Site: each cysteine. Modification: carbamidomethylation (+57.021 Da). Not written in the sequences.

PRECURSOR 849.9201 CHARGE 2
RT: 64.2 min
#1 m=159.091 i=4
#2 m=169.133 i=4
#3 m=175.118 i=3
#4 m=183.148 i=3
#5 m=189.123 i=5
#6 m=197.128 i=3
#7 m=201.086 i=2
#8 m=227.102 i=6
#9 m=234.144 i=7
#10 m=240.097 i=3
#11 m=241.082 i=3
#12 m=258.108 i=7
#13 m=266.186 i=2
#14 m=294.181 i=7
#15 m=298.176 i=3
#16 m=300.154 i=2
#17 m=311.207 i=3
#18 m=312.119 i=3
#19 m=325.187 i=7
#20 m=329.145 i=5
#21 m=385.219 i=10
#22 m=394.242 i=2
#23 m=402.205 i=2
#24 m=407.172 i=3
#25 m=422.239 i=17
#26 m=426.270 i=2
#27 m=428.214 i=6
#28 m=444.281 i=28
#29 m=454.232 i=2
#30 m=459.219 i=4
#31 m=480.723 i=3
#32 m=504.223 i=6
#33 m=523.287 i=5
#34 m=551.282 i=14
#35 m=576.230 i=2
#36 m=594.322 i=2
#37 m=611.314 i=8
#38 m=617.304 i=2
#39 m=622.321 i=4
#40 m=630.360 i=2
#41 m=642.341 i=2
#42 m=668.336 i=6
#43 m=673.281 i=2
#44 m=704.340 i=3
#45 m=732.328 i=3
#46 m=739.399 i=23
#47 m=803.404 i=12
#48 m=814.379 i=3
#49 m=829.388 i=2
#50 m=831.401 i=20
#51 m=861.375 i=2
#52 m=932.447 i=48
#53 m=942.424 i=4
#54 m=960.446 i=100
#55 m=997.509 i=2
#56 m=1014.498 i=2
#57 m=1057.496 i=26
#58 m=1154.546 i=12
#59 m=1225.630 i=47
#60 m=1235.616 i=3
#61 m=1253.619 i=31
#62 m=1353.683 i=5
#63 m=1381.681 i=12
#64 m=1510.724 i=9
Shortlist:
1) VERPEGYEPPVQEAV 99%
Modified residues: none
Chemical formula: C75H115N19O26
Calculated monoisotopic mass: 1697.8261 Da
Precursor mass error: -0.2 ppm
Explained intensity: 82%
Bonds covered: 10 of 14
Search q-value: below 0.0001
From protein: Small ribosomal subunit protein eS1 (g.11086, A0A1B6GL69)
Protein positions: 249-263
Order not shown by the fragments: V1-R3, P4-E5, A14-V15
Explained peaks: y2 at 189.123, y6 at 642.341, y7 at 739.399, b3 at 385.219, b5 at 611.314, b6 at 668.336, b7 at 831.401, b8 at 960.446, b8++ at 480.723, b9 at 1057.496, b10 at 1154.546, b11 at 1253.619, b12 at 1381.681, b13 at 1510.724, y3-H2O at 300.154, y4-H2O at 428.214, b7-NH3 at 814.379, b8-H2O at 942.424, b11-H2O at 1235.616, a7 at 803.404, a8 at 932.447, a11 at 1225.630, a12 at 1353.683, internal PV-CO at 169.133, internal PV at 197.128, internal EA at 201.086, internal PE at 227.102, internal QE-H2O at 240.097, internal QE at 258.108, internal PPV at 294.181, internal PVQ at 325.187, internal QEA at 329.145, internal PPVQ at 422.239, internal PVQE at 454.232, internal PPVQE at 551.282, internal PEGYE at 576.230, internal PPVQEA at 622.321, internal PEGYEP at 673.281

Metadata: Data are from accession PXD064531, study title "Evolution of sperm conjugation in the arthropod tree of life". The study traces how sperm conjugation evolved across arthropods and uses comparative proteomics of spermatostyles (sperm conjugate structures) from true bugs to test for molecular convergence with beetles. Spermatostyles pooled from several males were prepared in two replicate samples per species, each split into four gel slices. Experimental condition: organism: Cuerna striata; material: spermatostyles (pooled from several males); extract: SDS-PAGE gel slice, in-gel tryptic digest; fraction: gel slice 3. The proteins were cleaved with trypsin. Tandem mass spectra were obtained on Orbitrap Fusion Lumos.